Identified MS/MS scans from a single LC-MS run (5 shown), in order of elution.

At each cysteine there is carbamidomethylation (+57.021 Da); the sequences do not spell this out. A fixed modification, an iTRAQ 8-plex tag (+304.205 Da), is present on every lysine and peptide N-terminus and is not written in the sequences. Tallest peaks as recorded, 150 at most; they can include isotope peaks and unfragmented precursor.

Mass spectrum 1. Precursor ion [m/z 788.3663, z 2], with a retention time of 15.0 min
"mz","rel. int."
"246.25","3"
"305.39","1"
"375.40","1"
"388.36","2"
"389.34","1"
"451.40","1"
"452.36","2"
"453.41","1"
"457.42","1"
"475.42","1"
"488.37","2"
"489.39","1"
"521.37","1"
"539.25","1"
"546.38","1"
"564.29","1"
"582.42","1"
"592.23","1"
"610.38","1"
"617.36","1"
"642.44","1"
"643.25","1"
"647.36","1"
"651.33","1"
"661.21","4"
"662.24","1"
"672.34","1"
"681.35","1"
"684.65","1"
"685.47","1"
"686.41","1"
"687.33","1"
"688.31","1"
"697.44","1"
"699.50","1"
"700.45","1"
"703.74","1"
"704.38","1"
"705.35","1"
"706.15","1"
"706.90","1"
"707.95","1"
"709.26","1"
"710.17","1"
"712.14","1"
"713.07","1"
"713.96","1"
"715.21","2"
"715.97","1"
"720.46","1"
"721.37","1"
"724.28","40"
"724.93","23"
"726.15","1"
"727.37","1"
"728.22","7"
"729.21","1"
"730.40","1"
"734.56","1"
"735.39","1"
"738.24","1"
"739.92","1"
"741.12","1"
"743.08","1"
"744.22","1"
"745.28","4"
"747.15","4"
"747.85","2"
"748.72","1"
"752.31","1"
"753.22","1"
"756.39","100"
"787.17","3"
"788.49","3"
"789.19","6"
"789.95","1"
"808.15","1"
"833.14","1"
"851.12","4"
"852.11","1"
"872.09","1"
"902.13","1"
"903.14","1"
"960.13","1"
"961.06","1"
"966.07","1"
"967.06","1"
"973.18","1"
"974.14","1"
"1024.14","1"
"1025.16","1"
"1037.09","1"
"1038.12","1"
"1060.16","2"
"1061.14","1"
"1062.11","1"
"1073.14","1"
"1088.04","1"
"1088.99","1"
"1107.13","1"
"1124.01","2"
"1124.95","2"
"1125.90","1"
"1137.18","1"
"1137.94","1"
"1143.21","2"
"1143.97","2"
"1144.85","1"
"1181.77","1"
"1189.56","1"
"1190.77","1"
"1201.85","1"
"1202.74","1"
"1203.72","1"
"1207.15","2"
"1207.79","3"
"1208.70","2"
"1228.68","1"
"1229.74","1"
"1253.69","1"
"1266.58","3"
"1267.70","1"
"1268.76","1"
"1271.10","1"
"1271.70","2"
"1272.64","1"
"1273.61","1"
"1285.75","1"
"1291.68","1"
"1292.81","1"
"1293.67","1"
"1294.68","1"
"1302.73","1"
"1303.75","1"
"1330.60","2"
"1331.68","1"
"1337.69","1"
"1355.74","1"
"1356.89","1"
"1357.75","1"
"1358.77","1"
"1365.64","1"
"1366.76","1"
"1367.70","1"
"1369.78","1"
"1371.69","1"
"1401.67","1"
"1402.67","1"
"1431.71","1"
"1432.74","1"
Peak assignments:
ion	m/z
y2	246.25
b1	452.36
b1 13C	453.41
y4	488.37
y4 13C	489.39
Interpretation: M[Oxidation]SADM[Oxidation]SEIEAR
Match confidence: highly likely, 90%
Modifications: oxidation on M1 and oxidation on M5; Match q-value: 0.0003

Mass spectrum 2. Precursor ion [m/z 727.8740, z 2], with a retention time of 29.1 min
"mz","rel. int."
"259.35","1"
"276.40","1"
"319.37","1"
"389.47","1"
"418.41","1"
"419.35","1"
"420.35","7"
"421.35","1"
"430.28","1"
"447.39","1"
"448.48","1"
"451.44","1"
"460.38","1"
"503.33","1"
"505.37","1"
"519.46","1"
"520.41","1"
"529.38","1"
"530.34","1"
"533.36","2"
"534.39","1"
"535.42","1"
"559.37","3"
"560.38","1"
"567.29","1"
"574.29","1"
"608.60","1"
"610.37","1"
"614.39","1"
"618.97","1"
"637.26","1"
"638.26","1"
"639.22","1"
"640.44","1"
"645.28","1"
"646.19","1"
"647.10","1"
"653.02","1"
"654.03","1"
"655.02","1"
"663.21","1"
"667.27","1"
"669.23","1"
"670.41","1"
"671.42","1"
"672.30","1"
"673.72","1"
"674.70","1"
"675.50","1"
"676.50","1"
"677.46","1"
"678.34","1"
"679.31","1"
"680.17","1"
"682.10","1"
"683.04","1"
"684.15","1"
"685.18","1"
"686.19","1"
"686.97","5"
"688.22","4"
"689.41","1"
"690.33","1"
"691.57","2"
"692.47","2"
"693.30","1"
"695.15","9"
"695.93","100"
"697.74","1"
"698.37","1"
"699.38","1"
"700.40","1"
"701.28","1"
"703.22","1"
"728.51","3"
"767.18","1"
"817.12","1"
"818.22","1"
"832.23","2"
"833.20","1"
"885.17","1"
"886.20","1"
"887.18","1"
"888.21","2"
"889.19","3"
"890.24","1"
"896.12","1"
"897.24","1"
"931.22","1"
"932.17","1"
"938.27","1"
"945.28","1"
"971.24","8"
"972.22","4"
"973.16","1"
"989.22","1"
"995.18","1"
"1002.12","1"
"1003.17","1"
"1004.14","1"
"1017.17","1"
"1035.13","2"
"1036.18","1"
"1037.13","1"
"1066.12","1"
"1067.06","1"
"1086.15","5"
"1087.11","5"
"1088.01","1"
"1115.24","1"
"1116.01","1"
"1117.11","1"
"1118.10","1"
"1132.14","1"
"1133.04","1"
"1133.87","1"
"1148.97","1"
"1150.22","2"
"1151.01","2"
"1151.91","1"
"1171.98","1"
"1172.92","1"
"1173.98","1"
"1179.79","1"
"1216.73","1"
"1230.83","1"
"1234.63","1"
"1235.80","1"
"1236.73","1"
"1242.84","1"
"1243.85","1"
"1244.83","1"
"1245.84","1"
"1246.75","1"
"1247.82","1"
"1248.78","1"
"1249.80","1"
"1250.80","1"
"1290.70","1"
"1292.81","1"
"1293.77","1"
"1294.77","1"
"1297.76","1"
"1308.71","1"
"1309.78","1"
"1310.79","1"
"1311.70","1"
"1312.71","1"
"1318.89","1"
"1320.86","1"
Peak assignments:
ion	m/z
y5	559.37
y5 13C	560.38
y6	688.22
y6 13C	689.41
y8	888.21
y9	1035.13
y9 13C	1036.18
Interpretation: DM[Oxidation]AEEVAITR
Match confidence: highly likely, 90%
Modifications: oxidation on M2; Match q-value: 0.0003

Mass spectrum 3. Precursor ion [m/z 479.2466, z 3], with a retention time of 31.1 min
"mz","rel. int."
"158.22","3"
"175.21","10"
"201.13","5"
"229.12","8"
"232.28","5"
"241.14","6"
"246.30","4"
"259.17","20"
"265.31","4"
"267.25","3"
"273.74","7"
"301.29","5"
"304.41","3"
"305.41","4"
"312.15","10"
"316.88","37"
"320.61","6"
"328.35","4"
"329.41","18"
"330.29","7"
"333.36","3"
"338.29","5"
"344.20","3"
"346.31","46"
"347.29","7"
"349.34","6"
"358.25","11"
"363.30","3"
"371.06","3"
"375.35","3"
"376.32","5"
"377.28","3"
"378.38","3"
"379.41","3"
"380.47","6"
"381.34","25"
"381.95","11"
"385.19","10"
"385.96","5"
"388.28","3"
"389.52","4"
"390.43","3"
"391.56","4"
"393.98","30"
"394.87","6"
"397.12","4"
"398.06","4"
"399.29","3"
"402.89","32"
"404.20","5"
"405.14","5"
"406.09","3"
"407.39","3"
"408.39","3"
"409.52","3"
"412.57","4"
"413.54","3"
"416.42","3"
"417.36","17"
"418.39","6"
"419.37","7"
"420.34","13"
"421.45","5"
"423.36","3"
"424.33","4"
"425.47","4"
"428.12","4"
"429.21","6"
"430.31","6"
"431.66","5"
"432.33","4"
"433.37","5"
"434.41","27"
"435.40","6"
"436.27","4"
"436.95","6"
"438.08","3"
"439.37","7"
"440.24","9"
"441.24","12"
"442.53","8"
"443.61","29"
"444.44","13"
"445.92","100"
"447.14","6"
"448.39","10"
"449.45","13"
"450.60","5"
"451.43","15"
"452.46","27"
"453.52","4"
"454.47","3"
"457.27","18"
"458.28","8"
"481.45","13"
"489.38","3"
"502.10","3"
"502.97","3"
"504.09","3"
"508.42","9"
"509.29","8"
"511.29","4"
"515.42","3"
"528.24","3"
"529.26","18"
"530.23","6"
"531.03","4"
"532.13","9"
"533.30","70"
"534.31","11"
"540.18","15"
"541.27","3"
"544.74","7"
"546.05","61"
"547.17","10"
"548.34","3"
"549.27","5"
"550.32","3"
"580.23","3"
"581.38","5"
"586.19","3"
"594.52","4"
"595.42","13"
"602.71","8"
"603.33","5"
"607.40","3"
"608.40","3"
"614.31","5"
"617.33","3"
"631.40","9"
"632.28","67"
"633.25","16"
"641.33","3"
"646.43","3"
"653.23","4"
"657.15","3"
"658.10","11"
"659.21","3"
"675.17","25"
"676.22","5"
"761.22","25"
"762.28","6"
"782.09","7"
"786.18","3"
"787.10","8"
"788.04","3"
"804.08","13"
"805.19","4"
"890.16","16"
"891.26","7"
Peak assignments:
ion	m/z
y3	346.31
y7^2	402.89
b5^2	445.92
y8^2	452.46
b6^2	481.45
b2	533.30
b2 13C	534.31
y5 or b7^2	546.05
b9^2	631.40
b3	632.28
b3 13C	633.25
y6	675.17
y6 13C	676.22
b4	761.22
b4 13C	762.28
y7	804.08
y7 13C	805.19
b5	890.16
b5 13C	891.26
Interpretation: EVVEEAENGR
Match confidence: almost certain, 99%
Modifications: only the fixed ones; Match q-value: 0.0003

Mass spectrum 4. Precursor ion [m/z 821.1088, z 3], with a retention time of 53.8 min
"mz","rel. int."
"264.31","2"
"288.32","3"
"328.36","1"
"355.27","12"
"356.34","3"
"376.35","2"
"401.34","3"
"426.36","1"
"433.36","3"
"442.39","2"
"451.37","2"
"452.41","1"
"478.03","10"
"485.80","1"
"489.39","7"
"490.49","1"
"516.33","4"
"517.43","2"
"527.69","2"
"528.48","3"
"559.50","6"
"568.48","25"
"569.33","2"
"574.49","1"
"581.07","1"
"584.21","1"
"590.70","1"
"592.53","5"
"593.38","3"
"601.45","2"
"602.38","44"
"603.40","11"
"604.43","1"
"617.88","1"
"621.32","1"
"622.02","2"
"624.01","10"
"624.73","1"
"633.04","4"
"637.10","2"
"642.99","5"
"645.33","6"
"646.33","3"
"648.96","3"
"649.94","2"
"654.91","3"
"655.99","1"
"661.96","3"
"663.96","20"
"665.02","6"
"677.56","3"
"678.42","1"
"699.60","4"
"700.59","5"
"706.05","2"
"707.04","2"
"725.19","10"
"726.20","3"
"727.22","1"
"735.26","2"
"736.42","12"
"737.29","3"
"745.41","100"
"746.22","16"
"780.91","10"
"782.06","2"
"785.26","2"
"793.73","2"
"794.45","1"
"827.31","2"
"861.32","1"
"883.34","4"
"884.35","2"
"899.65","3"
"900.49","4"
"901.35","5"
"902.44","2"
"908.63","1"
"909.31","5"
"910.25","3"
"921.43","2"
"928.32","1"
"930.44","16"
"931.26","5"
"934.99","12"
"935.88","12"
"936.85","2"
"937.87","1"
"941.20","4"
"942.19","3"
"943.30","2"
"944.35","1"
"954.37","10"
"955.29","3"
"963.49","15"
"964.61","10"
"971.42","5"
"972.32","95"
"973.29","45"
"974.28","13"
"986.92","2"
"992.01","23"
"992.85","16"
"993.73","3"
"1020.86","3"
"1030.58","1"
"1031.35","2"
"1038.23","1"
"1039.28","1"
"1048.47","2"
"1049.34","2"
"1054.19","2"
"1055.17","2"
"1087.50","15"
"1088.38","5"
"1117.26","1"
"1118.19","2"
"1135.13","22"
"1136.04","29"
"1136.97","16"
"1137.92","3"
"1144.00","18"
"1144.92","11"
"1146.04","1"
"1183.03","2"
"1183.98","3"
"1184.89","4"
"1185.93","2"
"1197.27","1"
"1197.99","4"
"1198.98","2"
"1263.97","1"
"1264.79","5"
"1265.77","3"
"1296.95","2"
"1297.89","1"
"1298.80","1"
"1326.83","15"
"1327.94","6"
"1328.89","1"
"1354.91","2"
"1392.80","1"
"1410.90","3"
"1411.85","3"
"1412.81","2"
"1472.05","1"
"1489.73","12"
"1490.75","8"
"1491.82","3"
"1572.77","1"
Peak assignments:
ion	m/z
y2	288.32
b1	376.35
y3	401.34
b2	489.39
b2 13C	490.49
y4	516.33
y4 13C	517.43
y9^2	568.48
b3	602.38
b3 13C	603.40
y10-H2O^2	624.01
y10^2	633.04
y5	645.33
y5 13C	646.33
b10^2	663.96
b4	699.60
y12-H2O^2	736.42
y12^2	745.41
y13^2	780.91
y16^2	930.44
b7	972.32
b7 13C	973.29
y17^2	986.92
b17^2	1087.50
b18-H2O^2	1135.13
b18^2	1144.00
y10	1264.79
y10 13C	1265.77
b10	1326.83
b10 13C	1327.94
y12	1489.73
y12 13C	1490.75
Interpretation: ALIPTTAPQEPETYEDIIR
Match confidence: almost certain, 99%
Modifications: only the fixed ones; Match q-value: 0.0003

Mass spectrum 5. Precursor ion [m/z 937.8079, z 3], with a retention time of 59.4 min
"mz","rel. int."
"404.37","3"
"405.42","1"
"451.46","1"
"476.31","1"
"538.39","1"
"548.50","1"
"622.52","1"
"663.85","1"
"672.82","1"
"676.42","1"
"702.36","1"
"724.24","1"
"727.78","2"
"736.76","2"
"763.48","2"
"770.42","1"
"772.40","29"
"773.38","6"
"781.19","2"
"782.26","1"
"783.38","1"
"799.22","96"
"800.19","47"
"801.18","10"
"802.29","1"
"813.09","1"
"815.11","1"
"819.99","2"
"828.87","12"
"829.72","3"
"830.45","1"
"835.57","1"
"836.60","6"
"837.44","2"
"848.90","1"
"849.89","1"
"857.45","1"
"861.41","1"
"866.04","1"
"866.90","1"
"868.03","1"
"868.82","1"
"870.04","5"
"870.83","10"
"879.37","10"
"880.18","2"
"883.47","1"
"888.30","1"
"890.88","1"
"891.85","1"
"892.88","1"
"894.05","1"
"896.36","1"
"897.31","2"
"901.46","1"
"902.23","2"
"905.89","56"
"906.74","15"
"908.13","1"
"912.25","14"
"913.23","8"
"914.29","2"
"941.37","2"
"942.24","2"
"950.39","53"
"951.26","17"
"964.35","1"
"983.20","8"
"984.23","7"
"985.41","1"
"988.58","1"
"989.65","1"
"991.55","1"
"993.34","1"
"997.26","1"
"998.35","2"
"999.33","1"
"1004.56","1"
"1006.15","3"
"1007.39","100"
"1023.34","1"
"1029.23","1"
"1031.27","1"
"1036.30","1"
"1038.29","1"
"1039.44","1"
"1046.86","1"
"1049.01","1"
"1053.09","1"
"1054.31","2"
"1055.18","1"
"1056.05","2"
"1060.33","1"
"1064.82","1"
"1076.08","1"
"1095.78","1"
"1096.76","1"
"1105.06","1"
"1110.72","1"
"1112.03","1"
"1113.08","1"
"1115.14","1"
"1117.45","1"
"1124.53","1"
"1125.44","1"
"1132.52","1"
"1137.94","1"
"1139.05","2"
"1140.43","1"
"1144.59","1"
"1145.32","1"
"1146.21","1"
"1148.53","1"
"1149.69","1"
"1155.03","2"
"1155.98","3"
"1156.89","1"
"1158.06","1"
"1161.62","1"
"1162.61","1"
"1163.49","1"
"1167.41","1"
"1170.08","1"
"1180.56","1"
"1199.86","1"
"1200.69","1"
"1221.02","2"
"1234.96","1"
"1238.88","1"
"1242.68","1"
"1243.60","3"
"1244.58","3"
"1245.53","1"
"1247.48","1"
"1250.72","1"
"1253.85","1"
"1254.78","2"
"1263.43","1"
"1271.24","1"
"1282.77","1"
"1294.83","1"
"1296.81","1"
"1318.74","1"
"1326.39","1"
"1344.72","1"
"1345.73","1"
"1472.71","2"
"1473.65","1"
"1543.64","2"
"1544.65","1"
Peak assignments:
ion	m/z
b1	404.37
b1 13C	405.42
b11^2	772.40
y7	799.22
y7 13C	800.19
b12^2	828.87
b13-H2O^2 or b13-NH3^2	870.83
b13^2	879.37
b14-H2O^2	905.89
y8	912.25
y8 13C	913.23
b15-H2O^2	941.37
b15^2	950.39
y9	983.20
b16^2	1007.39
y10	1054.31
y10 13C	1055.18
b8	1243.60
b8 13C	1244.58
Interpretation: VSCSDNEFTQALTAAIPPESLTR
Match confidence: almost certain, 99%
Modifications: only the fixed ones; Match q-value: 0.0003; From protein: MICOS complex subunit Mic60 (Immt, Q3KR86); Position in protein: 553-575

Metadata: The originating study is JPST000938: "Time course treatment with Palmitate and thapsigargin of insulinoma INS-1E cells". Biological source: Rattus rattus. Proteins digested, iTRAQ 8-plex labelled, pooled, fractionated by liquid chromatography (fractions each run separately), analysed by LC-MS/MS on LTQ Orbitrap Velos. Sample details: material: INS-1E insulinoma cells; strain: INS-1E. Digestion: trypsin. Data were collected with CID fragmentation on LTQ Orbitrap Velos. Expect fragment mass errors of up to 0.5 m/z.